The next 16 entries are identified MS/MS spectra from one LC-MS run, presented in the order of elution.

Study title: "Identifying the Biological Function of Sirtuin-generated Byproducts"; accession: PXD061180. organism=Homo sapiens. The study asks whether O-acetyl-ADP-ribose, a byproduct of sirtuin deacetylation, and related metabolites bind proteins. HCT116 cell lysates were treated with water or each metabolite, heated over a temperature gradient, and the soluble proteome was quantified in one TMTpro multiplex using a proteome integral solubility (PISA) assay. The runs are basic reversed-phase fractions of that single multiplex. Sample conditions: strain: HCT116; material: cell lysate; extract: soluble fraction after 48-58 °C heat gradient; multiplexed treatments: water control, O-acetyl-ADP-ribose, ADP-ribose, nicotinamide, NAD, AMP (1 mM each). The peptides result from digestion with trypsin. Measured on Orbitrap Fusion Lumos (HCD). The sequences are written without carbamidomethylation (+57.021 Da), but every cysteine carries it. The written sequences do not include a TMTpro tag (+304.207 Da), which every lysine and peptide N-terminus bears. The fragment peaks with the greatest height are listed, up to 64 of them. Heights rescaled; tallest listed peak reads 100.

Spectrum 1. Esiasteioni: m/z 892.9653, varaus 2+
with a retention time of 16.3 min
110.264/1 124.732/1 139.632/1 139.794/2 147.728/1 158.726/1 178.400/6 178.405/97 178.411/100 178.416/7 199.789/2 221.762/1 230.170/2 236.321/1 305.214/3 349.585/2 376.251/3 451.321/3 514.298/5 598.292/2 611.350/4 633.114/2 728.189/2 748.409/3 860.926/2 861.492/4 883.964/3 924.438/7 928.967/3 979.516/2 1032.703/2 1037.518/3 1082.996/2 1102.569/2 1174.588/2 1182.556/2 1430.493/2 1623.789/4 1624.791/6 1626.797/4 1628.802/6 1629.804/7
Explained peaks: y1 +K 451.321, y2 +C 611.350, y3 +H 748.409, y4 +L 861.492, b5 924.438, b6 +L 1037.518, b7 +H 1174.588, precursor-H2O(2+) 883.964, tag ion 305.214
First choice: NNFEDLHCK 90%
PTMs: only the fixed ones; Elemental formula: C65[13C]14H123N17[15N]4O23S; Mass error: -0.7 ppm; Species: Homo sapiens; Neutral mass: 1783.916 Da; Order not fixed by the main ion series: N1-D5

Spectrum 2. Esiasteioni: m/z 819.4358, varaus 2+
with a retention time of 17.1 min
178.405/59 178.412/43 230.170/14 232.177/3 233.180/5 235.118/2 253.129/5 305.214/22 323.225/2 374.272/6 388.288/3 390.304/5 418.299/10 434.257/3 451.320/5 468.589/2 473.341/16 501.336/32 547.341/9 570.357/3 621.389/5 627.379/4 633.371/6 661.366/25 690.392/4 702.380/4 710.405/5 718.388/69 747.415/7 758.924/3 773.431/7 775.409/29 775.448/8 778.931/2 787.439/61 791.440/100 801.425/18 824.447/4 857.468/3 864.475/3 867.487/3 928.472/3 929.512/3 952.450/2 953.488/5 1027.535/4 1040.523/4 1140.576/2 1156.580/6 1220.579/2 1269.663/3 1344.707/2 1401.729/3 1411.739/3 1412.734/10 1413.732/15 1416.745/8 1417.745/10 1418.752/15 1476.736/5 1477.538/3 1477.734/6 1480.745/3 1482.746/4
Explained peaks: y1 +K 451.320, y5 928.472, y7 +EY 1220.579, b1 +I 418.299, b2 +E 547.341, b3 +Y 710.405, b4 +N 824.447, b5 +E 953.488, b6 +S 1040.523, y3-CH4SO 621.389, y5-CH4SO 864.475, y6-CH4SO 1027.535, y7-CH4SO 1156.580, a1 390.304, precursor-CH4SO(2+) 787.439, tag ion 305.214
First choice: IEYNESM(ox)K 90%
PTMs: oxidation on M7; Elemental formula: C59[13C]14H118N12[15N]4O23S; Mass error: -3.5 ppm; Species: Homo sapiens; Neutral mass: 1636.857 Da; Order not fixed by the main ion series: none

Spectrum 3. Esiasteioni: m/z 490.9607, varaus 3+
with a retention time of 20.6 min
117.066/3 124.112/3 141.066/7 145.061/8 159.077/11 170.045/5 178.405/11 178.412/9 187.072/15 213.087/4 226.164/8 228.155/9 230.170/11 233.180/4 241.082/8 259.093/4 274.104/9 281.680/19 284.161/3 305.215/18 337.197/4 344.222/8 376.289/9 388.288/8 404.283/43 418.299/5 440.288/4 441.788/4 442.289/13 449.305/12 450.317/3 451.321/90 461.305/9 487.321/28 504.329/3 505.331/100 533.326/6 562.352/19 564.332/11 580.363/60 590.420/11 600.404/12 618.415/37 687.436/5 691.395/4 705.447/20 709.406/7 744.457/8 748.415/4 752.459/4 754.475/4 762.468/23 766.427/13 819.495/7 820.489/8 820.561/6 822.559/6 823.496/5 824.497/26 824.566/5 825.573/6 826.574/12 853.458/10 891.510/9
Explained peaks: y1 +K 451.321, y1(2+) 226.164, y2 +E 580.363, y3 +E 709.406, y4 +G 766.427, y5 +S 853.458, b1 +V 404.283, b2 +T 505.331, b3 +I 618.415, b4 +S 705.447, b5 +G 762.468, b6 +E 891.510, y2-H2O 562.352, y2-H2O(2+) 281.680, y3-H2O 691.395, y4-H2O 748.415, b2-H2O 487.321, b3-H2O 600.404, b4-H2O 687.436, b5-H2O 744.457, a1 376.289, a3 590.420, SG-CO internal 117.066, SG internal 145.061, GE-CO internal 159.077, GE internal 187.072, EE-H2O internal 241.082, EE internal 259.093, SGE internal 274.104, tag ion 305.215
First choice: VTISGEEK 99%
PTMs: only the fixed ones; Elemental formula: C52[13C]14H113N11[15N]4O21; Mass error: +1.1 ppm; Species: Homo sapiens; Neutral mass: 1469.860 Da; Order not fixed by the main ion series: none

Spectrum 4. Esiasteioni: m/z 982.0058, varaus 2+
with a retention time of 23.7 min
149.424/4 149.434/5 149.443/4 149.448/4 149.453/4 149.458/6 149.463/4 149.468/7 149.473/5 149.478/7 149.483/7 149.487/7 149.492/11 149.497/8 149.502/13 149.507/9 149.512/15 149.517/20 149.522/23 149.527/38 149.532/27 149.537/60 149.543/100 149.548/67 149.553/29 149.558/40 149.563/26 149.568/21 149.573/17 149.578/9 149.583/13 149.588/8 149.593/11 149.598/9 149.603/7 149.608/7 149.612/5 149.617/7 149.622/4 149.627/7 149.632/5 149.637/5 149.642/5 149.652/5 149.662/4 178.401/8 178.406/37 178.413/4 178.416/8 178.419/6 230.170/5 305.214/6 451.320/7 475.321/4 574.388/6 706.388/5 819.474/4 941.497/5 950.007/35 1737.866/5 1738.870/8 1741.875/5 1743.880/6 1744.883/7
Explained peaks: y1 +K 451.320, b3 +CLQ 706.388, b4 +L 819.474, precursor-CH4SO(2+) 950.007, tag ion 305.214
First choice: CLQLSESENM(ox)K 85%
PTMs: oxidation on M10; Elemental formula: C69[13C]14H141N17[15N]4O28S2; Mass error: -3.9 ppm; Species: Homo sapiens; Neutral mass: 1961.997 Da; Order not fixed by the main ion series: C1-Q3, S5-M10

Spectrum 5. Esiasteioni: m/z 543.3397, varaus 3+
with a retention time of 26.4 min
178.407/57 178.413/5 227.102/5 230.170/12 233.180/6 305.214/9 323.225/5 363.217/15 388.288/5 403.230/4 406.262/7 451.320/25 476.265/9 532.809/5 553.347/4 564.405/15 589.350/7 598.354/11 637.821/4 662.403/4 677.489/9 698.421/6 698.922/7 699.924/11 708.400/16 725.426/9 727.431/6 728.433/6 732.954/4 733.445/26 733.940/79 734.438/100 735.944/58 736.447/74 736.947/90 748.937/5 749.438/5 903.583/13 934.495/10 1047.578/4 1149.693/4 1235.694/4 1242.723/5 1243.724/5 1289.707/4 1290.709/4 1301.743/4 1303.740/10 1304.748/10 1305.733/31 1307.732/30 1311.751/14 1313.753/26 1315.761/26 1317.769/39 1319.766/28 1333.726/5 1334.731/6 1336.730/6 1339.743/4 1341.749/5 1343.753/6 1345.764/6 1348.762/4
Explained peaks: y1 +K 451.320, y2 +I 564.405, y3 +L 677.489, y5 +PE 903.583, b1 +T 406.262, b3 +YR 725.426, b3(2+) 363.217, b5(2+) +PE 476.265, b6(2+) +L 532.809, b7(2+) +I 589.350, b3-NH3 708.400, b4-NH3(2+) 403.230, b5-NH3 934.495, b6-NH3 1047.578, tag ion 305.214
First choice: TYRPELIK 90%
PTMs: only the fixed ones; Elemental formula: C63[13C]14H128N14[15N]4O19; Mass error: +1.1 ppm; Species: Homo sapiens; Neutral mass: 1626.997 Da; Order not fixed by the main ion series: Y2-R3, P4-E5

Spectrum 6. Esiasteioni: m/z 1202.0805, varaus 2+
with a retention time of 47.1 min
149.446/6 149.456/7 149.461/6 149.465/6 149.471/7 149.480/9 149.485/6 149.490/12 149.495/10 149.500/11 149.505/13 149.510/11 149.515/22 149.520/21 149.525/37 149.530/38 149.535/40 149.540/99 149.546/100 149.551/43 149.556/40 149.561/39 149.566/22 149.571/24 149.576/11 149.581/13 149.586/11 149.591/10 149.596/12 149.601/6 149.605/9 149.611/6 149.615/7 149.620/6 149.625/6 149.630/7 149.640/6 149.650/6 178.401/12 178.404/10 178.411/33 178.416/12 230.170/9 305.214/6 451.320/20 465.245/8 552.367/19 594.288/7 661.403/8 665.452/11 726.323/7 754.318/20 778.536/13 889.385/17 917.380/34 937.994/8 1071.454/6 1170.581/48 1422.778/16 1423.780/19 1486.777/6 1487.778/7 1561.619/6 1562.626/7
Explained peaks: y1 +K 451.320, y2 +T 552.367, y3 +L 665.452, y4 +L 778.536, y10 1486.777, b1 +C 465.245, b2 +E 594.288, b3 +C 754.318, b4 +Y 917.380, b6 +PG 1071.454, y10-CH4SO 1422.778, b10-CH4SO 1561.619, a3 726.323, a4 889.385, tag ion 305.214, y10-CH4SO 13C 1423.780, y10 13C 1487.778, b10-CH4SO 13C 1562.626
First choice: CECYPGYEM(ox)DLLTK 90%
PTMs: oxidation on M9; Elemental formula: C92[13C]14H165N19[15N]4O33S3; Mass error: +0.5 ppm; Species: Homo sapiens; Neutral mass: 2402.146 Da; Order not fixed by the main ion series: P5-G6, Y7-D10

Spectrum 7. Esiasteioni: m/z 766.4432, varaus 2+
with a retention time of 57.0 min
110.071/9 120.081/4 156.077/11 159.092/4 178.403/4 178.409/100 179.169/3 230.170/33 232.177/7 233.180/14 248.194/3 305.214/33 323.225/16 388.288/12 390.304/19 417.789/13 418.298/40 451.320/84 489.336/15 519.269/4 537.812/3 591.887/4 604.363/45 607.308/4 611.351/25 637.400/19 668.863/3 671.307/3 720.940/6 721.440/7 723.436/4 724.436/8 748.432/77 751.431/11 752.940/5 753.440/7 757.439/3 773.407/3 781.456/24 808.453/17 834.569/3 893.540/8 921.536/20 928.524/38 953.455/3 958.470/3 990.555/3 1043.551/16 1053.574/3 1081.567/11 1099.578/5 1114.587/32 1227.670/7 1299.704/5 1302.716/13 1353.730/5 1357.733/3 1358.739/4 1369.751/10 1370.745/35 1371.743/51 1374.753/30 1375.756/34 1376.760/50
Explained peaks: y1 +K 451.320, y2 +C 611.351, y3 +L 724.436, y4 +G 781.456, y5 +F 928.524, y6 +D 1043.551, y7 +A 1114.587, b1 +I 418.298, b2 +A 489.336, b3 +D 604.363, b4 +F 751.431, b5 +G 808.453, b6 +L 921.536, b7 +C 1081.567, a1 390.304, a4 723.436, a6 893.540, a7 1053.574, precursor-H2O(2+) 757.439, Imm-F 120.081, tag ion 305.214
First choice: IADFGLCK 99%
PTMs: only the fixed ones; Elemental formula: C57[13C]14H116N12[15N]4O18S; Mass error: -0.4 ppm; Neutral mass: 1530.872 Da; Order not fixed by the main ion series: none

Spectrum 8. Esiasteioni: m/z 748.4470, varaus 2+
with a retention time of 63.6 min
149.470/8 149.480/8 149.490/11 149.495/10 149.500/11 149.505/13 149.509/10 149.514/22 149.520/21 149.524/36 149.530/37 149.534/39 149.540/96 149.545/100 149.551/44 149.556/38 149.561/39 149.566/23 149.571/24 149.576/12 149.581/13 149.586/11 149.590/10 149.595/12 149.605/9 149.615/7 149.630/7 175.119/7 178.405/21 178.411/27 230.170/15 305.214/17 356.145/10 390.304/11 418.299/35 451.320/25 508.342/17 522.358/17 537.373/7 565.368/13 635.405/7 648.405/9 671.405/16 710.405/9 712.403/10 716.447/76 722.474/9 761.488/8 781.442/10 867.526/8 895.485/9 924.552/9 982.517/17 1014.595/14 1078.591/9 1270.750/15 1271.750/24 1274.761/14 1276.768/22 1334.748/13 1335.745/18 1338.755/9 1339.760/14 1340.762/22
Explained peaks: y1 +K 451.320, y2 +G 508.342, y3 +Y 671.405, y6 +FM(ox)I 1078.591, b1 +L 418.299, b2 +F 565.368, b3 +M(ox) 712.403, y5-CH4SO 867.526, y6-CH4SO 1014.595, b3-CH4SO 648.405, b4-CH4SO 761.488, b5-CH4SO 924.552, a1 390.304, a2 537.373, precursor-CH4SO(2+) 716.447, tag ion 305.214
First choice: LFM(ox)IYGK 90%
PTMs: oxidation on M3; Elemental formula: C59[13C]14H116N10[15N]4O16S; Mass error: +1.9 ppm; Species: Homo sapiens; Neutral mass: 1494.879 Da; Order not fixed by the main ion series: none

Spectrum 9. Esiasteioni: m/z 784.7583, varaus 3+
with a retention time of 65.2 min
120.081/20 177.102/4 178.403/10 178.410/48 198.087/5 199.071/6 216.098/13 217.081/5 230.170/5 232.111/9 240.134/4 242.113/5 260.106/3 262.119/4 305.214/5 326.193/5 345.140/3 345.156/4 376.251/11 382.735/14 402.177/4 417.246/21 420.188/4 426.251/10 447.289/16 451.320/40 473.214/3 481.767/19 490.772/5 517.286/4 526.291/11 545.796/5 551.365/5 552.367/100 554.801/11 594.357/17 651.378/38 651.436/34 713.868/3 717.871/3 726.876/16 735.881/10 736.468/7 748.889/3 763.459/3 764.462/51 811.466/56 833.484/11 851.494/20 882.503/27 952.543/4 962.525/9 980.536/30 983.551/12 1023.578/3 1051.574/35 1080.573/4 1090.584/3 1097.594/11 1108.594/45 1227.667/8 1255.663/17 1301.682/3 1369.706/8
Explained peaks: y1 +K 451.320, y2 +T 552.367, y3 +V 651.436, y4 +C 811.466, y5 +A 882.503, y6 +T 983.551, y7 +N 1097.594, y9 +GF 1301.682, b1 +A 376.251, b2 +A 447.289, b3 +F 594.357, b4 +G 651.378, b5 +L 764.462, b6 +S 851.494, b7 +E 980.536, b8 +A 1051.574, b9 +G 1108.594, b10 +F 1255.663, b11 +N 1369.706, y7-NH3 1080.573, b6-H2O 833.484, b7-H2O 962.525, b9-H2O 1090.584, a5 736.468, a7 952.543, a8 1023.578, a10 1227.667, NT-H2O internal 198.087, SE-H2O internal 199.071, NT internal 216.098, SE internal 217.081, CV-CO internal 232.111, CV internal 260.106, FN internal 262.119, SEAG internal 345.140, GFNT internal 420.188, Imm-F 120.081, tag ion 305.214
First choice: AAFGLSEAGFNTACVTK 99%
PTMs: only the fixed ones; Elemental formula: C92[13C]14H168N22[15N]4O31S; Mass error: +3.8 ppm; Species: Homo sapiens; Neutral mass: 2351.253 Da; Order not fixed by the main ion series: none

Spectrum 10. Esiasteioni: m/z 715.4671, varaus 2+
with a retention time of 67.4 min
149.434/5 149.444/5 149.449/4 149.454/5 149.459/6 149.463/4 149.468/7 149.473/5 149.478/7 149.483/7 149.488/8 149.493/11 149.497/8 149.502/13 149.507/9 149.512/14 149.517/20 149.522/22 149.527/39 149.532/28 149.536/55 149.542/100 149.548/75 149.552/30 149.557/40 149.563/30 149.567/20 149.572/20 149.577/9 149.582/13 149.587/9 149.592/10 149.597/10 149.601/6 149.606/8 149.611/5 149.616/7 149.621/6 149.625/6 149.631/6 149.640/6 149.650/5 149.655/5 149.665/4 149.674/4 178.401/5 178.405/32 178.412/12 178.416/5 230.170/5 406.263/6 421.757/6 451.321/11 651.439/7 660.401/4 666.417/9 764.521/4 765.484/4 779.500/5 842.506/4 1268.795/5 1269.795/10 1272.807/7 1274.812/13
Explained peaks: y1 +K 451.321, y3 +TV 651.439, y4 +L 764.521, b1 +T 406.263, b3 +FL 666.417, b4 +L 779.500
First choice: TFLLTVK 90%
PTMs: only the fixed ones; Elemental formula: C56[13C]14H118N10[15N]4O16; Mass error: -0.3 ppm; Species: Homo sapiens; Neutral mass: 1428.920 Da; Order not fixed by the main ion series: F2-L3, T5-V6

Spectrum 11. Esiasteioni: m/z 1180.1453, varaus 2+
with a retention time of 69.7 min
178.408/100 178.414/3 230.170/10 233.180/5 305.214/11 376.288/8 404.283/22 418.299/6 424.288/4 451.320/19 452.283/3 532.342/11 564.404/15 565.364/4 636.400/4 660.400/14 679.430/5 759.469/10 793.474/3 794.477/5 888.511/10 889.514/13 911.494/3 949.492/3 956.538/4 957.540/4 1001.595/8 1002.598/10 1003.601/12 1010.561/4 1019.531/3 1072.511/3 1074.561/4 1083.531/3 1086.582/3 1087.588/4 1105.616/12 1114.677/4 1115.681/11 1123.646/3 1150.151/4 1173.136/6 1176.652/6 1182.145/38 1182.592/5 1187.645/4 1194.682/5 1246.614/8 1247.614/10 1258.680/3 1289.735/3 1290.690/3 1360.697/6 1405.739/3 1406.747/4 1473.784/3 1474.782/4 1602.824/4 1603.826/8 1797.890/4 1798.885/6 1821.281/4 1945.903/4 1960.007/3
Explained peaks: y1 +K 451.320, y2 +L 564.404, y3 +D 679.430, y4 +N 793.474, y5 +Y 956.538, b1 +V 404.283, b2 +Q 532.342, b3 +Q 660.400, b4 +V 759.469, b5 +E 888.511, b6 +L 1001.595, b7 +I 1114.677, a1 376.288, tag ion 305.214, y5 13C 957.540, b6 13C 1002.598, b6 13C2 1003.601
First choice: VQQVELICEYNDLK 99%
PTMs: only the fixed ones; Elemental formula: C92[13C]14H173N21[15N]4O32S; Mass error: +0.4 ppm; Species: Homo sapiens; Neutral mass: 2358.276 Da; Order not fixed by the main ion series: C8-E9

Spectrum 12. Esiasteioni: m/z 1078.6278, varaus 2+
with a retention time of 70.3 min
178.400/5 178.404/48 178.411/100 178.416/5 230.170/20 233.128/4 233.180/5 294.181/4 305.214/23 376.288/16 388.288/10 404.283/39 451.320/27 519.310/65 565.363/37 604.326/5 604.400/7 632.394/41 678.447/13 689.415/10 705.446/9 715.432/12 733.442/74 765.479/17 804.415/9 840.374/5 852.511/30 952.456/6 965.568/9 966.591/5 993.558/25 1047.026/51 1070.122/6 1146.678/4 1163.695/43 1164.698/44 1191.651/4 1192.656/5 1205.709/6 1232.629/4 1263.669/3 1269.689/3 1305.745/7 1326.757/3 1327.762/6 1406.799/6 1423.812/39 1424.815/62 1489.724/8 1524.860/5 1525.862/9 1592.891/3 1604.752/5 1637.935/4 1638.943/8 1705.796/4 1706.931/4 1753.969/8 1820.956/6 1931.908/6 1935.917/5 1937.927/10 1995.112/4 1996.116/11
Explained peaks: y1 +K 451.320, y2 +N 565.363, y3 +I 678.447, y4 +S 765.479, y5 +S 852.511, y8 +PTI 1163.695, y9 +Y 1326.757, y10 +P 1423.812, y11 +T 1524.860, y12 +L 1637.935, b1 +V 404.283, b2 +D 519.310, b3 +L 632.394, b4 +T 733.442, b6 +PY 993.558, b8 +PT 1191.651, y8-NH3 1146.678, b4-H2O 715.432, a1 376.288, a3 604.400, a4 705.446, a6 965.568, precursor-NH3(2+) 1070.122, tag ion 305.214, y8 13C 1164.698, y10 13C 1424.815
First choice: VDLTPYPTISSINK 99%
PTMs: only the fixed ones; Elemental formula: C86[13C]14H164N18[15N]4O29; Mass error: +1.2 ppm; Species: Homo sapiens; Neutral mass: 2155.241 Da; Order not fixed by the main ion series: P7-T8

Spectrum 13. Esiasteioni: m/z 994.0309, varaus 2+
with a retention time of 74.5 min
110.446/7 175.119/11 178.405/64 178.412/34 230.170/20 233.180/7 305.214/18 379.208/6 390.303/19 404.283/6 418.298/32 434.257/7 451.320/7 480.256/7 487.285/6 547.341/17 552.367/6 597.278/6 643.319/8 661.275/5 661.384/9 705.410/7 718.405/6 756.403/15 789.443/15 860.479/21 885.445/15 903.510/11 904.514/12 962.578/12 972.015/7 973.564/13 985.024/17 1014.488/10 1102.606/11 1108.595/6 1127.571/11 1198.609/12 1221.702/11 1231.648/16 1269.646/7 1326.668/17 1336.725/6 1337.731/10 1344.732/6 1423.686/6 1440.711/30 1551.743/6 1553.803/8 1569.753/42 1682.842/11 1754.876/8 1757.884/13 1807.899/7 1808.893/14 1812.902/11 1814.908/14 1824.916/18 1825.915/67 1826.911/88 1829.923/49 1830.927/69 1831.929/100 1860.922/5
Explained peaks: y1 +R 175.119, y3 +FG 379.208, y4 +T 480.256, y5 +Y 643.319, y6 +I 756.403, y7 +E 885.445, y8 +E 1014.488, y9 +I 1127.571, y10 +A 1198.609, y11 +A 1269.646, y12 +G 1326.668, y13 +N 1440.711, y14 +E 1569.753, b1 +I 418.298, b2 +E 547.341, b3 +N 661.384, b4 +G 718.405, b5 +A 789.443, b6 +A 860.479, b7 +I 973.564, b8 +E 1102.606, b9 +E 1231.648, b10 +I 1344.732, y13-NH3 1423.686, y14-H2O 1551.743, a1 390.303, precursor-H2O(2+) 985.024, tag ion 305.214
First choice: IENGAAIEEIYTFGR 99%
PTMs: only the fixed ones; Elemental formula: C83[13C]7H140N20[15N]2O28; Mass error: +4.5 ppm; Species: Homo sapiens; Neutral mass: 1986.047 Da; Order not fixed by the main ion series: F13-G14

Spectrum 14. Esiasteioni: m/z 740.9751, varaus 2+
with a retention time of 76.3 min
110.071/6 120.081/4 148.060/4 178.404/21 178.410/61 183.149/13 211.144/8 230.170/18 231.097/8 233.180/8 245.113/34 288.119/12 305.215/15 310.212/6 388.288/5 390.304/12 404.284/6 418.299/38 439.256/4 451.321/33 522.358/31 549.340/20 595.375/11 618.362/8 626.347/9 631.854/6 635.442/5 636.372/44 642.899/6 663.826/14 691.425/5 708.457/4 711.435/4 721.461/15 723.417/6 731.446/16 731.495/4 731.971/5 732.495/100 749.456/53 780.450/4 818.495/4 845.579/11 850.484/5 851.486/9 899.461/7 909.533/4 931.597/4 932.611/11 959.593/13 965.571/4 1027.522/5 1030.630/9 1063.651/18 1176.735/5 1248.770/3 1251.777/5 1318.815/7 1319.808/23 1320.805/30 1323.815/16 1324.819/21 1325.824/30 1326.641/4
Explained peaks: y1 +K 451.321, y2 +A 522.358, y3 +I 635.442, y4 +P 732.495, y5 +L 845.579, y6 +S 932.611, y7 +M 1063.651, b1 +L 418.299, b2 +M 549.340, b3 +S 636.372, b4 +L 749.456, b6 +PI 959.593, b7 +A 1030.630, b3-H2O 618.362, b4-H2O 731.446, a1 390.304, a4 721.461, a6 931.597, precursor-H2O(2+) 731.971, LP-CO internal 183.149, LP internal 211.144, tag ion 305.215
First choice: LMSLPIAK 99%
PTMs: only the fixed ones; Elemental formula: C56[13C]14H123N11[15N]4O16S; Mass error: +0.8 ppm; Species: Homo sapiens; Neutral mass: 1479.936 Da; Order not fixed by the main ion series: none

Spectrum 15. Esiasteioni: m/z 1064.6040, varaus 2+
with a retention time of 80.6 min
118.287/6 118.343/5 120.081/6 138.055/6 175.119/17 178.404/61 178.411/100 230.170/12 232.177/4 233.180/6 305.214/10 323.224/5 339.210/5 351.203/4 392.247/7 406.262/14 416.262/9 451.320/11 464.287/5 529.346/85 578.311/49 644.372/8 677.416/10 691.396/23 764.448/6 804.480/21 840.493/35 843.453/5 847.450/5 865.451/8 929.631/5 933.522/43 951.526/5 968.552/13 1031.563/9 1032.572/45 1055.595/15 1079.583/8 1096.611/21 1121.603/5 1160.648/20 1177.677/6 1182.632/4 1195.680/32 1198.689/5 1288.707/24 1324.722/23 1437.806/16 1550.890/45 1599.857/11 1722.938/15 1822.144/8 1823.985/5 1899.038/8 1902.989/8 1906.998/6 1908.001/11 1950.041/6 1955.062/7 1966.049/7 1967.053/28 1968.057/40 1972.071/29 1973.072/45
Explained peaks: y1 +R 175.119, y4 +GAL 416.262, y5 +L 529.346, y6 +D 644.372, y8 +PV 840.493, y9 +Q 968.552, y10 +Q 1096.611, y11 +V 1195.680, y12 +E 1324.722, y13 +L 1437.806, y14 +L 1550.890, y16 +GD 1722.938, b1 +T 406.262, b3 +GD 578.311, b4 +L 691.396, b5 +L 804.480, b6 +E 933.522, b8 +VQ 1160.648, b9 +Q 1288.707, b12 +PVD 1599.857, y9-NH3 951.526, y10-NH3 1079.583, y11-H2O 1177.677, b15-NH3 1823.985, precursor-H2O(2+) 1055.595, tag ion 305.214
First choice: TGDLLEVQQPVDLGALR 99%
PTMs: only the fixed ones; Elemental formula: C87[13C]7H159N23[15N]2O30; Mass error: +3.5 ppm; Species: Homo sapiens; Neutral mass: 2127.193 Da; Order not fixed by the main ion series: G2-D3, P10-V11, G14-L16

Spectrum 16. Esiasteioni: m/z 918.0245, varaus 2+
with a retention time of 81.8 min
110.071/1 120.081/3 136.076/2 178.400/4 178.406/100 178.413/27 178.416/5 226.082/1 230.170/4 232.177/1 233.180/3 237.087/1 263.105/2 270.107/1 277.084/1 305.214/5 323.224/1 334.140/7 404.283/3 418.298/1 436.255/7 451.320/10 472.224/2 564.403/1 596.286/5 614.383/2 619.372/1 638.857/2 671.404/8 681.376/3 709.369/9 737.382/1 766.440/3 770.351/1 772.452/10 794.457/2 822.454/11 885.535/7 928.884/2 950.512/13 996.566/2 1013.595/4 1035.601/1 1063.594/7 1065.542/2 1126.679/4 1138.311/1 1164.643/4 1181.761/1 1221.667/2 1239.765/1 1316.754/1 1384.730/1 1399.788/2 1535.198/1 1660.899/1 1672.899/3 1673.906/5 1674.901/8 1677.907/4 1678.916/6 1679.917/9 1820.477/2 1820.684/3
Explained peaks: y1 +K 451.320, y2 +Y 614.383, y3 +G 671.404, y4 +T 772.452, y5 +I 885.535, y6 +Q 1013.595, y7 +L 1126.679, y8 +L 1239.765, y9 +C 1399.788, b1 +M 436.255, b2 +C 596.286, b3 +L 709.369, b4 +L 822.454, b5 +Q 950.512, b6 +I 1063.594, b7 +T 1164.643, b8 +G 1221.667, b9 +Y 1384.730, y6-NH3 996.566, a3 681.376, a4 794.457, a6 1035.601, Imm-Y 136.076, tag ion 305.214
First choice: MCLLQITGYK 99%
PTMs: only the fixed ones; Elemental formula: C70[13C]14H141N15[15N]4O21S2; Mass error: +0.1 ppm; Species: Homo sapiens; Neutral mass: 1834.034 Da; Order not fixed by the main ion series: none